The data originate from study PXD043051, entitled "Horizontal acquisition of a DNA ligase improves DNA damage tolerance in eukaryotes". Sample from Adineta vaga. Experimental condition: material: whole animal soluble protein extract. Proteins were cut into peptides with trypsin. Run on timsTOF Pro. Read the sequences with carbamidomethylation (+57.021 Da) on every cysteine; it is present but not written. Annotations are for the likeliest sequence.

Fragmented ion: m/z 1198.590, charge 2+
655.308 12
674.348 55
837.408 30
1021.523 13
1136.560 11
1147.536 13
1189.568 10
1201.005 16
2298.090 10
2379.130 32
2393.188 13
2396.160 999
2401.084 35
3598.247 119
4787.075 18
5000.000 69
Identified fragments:
- y6, 674.348
- y7, 837.408
- y9, 1021.523
- y10, 1136.560
- b7, 655.308
- b11, 1147.536
- prec-H2O++, 1189.568
- prec, 2396.160
Candidate sequences:
1) VPATGNDYSLEIDLAYPIDSSR (prob. 0.90)
Modifications: none
Calculated monoisotopic mass: 2395.1543 Da
Intensity explained: 79%
Neutral mass: 2395.165 Da